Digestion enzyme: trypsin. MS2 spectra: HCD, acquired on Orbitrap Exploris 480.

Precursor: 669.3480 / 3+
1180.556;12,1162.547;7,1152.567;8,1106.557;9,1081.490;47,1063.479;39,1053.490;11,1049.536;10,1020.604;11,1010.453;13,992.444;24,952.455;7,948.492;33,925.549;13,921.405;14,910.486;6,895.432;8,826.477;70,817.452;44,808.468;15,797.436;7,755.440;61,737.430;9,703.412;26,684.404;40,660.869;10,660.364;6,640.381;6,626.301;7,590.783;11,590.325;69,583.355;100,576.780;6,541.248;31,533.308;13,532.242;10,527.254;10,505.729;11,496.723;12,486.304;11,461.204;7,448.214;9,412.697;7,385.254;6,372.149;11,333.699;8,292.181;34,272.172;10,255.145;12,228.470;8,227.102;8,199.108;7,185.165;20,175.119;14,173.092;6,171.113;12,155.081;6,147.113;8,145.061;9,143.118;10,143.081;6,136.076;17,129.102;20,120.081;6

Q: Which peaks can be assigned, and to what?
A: AA internal 143.081, AV-CO internal 143.118, GP internal 155.081, AV internal 171.113, AT internal 173.092, y1 175.119, TP internal 199.108, PE internal 227.102, y2-NH3 255.145, y2 272.172, y5++ 292.181, y6-H2O++ 333.699, y3 385.254, b9-H2O++ 461.204, y4 486.304, b10-H2O++ 496.723, b10++ 505.729, b11-H2O++ 532.242, b11++ 541.248, y5 583.355, b12++ 590.783, b13++ 626.301, y6 684.404, y7-H2O 737.430, y7 755.440, y16++ 797.436, y8-H2O 808.468, y8 826.477, y18++ 910.486, b9-H2O 921.405, y9 925.549, b10-H2O 992.444, b10 1010.453, a11 1053.490, b11-H2O 1063.479, b11 1081.490, a12 1152.567, b12-H2O 1162.547, b12 1180.556

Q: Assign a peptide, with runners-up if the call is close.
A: EGPESRPEGAAVAATPTLPR (99%)
Likely interfering peptide: SGSGTMNLGGSLTR (2+), giving b2 145.061, y6 590.325, y7 703.412, y8 817.452, y9 948.492, y10 1049.536, y11 1106.557